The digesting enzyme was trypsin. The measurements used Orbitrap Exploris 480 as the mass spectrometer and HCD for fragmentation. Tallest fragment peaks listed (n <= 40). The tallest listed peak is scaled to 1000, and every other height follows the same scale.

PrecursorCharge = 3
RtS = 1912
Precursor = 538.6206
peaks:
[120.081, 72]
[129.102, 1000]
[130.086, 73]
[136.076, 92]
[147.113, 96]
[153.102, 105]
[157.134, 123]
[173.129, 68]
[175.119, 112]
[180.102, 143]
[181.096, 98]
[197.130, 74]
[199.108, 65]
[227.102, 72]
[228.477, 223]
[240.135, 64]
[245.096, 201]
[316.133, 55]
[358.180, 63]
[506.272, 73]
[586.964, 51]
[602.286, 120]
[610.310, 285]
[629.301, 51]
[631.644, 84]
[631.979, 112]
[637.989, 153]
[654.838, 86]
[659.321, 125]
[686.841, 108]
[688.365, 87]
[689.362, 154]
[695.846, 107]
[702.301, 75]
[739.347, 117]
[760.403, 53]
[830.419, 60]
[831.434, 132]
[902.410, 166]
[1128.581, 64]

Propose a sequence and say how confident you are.
LKPM[+15.9949]LIYHSENPR [99%]

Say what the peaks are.
175.12 y1 | 602.29 y5 | 739.35 y6 | 902.41 y7 | 1128.58 y9 | 686.84 y11++ | 629.30 y10-H2O++ | 654.84 y11-CH4SO++ | 136.08 imm(Y)

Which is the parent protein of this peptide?
Tigger transposable element-derived protein 1 (TIGD1, Q96MW7), residues 233 to 245.

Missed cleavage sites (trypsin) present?
It has none.

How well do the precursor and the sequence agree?
The m/z calculates to 538.6205, so the error is +0.3 ppm.

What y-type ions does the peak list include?
y1, y5, y6, y7, y9 and y11.